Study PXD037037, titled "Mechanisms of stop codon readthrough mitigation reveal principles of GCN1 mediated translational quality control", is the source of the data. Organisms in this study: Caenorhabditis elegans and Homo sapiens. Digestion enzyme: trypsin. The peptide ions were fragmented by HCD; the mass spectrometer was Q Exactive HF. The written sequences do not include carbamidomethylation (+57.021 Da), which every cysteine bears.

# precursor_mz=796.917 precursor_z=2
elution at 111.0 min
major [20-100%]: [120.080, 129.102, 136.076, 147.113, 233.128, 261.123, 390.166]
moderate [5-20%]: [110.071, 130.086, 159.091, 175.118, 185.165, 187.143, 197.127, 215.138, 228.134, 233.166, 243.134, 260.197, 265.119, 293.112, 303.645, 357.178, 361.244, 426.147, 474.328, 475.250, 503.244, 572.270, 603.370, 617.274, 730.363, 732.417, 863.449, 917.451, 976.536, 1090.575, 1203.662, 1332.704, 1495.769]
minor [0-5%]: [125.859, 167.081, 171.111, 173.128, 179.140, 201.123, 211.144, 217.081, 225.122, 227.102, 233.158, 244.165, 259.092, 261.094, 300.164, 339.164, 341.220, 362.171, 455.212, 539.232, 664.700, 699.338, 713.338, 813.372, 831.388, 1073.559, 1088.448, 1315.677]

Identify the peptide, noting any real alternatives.
#1 PYEINLMEELTLK | 99%

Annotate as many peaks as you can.
147.113 y1 | 260.197 y2 | 361.244 y3 | 474.328 y4 | 603.370 y5 | 732.417 y6 | 863.449 y7 | 976.536 y8 | 1090.575 y9 | 1203.662 y10 | 1332.704 y11 | 1495.769 y12 | 261.123 b2 | 390.166 b3 | 503.244 b4 | 129.102 y1-H2O | 130.086 y1-NH3 | 1073.559 y9-NH3 | 1315.677 y11-NH3 | 233.128 a2 | 362.171 a3 | 187.143 internal LT-CO | 197.127 internal LT-H2O | 215.138 internal LT | 225.122 internal EI-H2O | 228.134 internal IN | 243.134 internal EI | 259.092 internal EE | 265.119 internal YE-CO | 293.112 internal YE | 339.164 internal EIN-H2O | 341.220 internal INL | 357.178 internal EIN | 136.076 Y immonium

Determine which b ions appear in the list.
b2, b3 and b4.

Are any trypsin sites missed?
No missed sites.

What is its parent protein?
Probable ATP-dependent RNA helicase DDX6 (DDX6, P26196, Homo sapiens), residues 295 to 307.